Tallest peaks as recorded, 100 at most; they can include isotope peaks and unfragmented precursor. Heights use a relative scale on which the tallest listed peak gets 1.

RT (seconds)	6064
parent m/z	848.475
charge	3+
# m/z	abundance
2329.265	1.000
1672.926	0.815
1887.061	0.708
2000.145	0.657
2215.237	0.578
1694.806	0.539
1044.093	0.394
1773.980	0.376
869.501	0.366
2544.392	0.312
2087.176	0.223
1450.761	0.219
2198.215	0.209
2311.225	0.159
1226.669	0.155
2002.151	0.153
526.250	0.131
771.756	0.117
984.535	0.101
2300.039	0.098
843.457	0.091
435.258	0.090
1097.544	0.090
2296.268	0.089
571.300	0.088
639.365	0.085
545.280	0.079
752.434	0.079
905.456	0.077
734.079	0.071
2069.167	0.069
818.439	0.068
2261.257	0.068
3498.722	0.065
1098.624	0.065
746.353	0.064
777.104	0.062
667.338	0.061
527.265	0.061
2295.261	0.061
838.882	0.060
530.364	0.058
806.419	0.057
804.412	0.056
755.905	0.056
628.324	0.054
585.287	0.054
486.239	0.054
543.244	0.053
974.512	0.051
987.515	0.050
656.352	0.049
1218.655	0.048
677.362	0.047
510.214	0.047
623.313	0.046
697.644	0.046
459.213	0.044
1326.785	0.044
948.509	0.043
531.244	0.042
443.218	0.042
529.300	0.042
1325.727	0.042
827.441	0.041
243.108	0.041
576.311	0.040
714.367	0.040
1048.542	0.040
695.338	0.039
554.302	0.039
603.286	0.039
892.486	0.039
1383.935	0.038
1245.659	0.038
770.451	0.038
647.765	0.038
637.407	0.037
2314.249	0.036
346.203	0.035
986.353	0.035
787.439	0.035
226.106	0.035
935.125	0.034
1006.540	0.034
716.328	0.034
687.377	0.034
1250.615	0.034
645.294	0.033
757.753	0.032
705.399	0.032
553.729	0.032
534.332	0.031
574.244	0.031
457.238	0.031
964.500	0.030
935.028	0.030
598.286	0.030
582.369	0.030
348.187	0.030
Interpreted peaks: 243.108 -> int NQ, 435.258 -> y(7)^2, 457.238 -> b(4), 576.311 -> int PLHVE, 752.434 -> b(7)-H2O, 935.028 -> y(16)-H2O^2, 984.535 -> y(8), 1044.093 -> y(18)^2, 1226.669 -> y(10), 1325.727 -> y(11), 1672.926 -> y(14), 1773.980 -> y(15), 1887.061 -> y(16), 2000.145 -> y(17), 2069.167 -> y(18)-H2O, 2087.176 -> y(18), 2198.215 -> y(19)-NH3, 2215.237 -> y(19), 2329.265 -> y(20)
Hits:
  TINQSLLTPLHVEIDPEIQKVR (very high, 99%)
Modifications: none; Monoisotopic mass: 2542.4119 Da; Protein match: Keratin, type II cytoskeletal 4 (KRT4, P19013); Position in protein: 113-134; Measured neutral mass: 2542.403 Da; Termini: one end was not made by the enzyme; Stretches of unproven order: T1-I2, P9-H11, E13-I14, P16-R22

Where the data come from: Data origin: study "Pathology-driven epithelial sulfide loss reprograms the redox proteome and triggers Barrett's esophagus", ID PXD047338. The material is from Homo sapiens. Sample details: material: esophageal biopsy. Proteins were subjected to digestion with trypsin. The measurements were made on timsTOF Pro 2.